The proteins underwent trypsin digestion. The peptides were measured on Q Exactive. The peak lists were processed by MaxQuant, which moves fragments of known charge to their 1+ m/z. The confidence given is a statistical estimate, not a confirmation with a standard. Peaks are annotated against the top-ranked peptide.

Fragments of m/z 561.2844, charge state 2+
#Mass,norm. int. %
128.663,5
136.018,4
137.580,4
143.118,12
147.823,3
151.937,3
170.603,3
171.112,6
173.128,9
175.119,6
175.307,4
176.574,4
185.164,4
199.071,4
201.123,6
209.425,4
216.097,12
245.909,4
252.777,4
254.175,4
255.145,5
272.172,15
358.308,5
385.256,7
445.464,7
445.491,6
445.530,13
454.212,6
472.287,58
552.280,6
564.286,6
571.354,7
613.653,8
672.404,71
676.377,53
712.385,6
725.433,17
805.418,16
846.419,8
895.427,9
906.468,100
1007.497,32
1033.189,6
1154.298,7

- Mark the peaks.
  175.119 y1 | 199.071 b2-NH3 | 216.097 b2 | 255.145 y2-NH3 | 272.172 y2 | 385.256 y3 | 552.280 p-H2O++ | 676.377 y6 | 805.418 y7 | 906.468 y8

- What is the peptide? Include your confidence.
  SQTEGSFIPR
Confidence: 98%
Alternatives: none found

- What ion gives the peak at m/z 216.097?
  The peak at m/z 216.097 belongs to b2, i.e. the first 2 residues (SQ), charge 1+.

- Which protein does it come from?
  Protein NPGR2 (NPGR2, Q66GN3), residues 278 to 287 (other genes whose proteins hold it: 2).

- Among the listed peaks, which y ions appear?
  y1, y2, y3, y6, y7 and y8.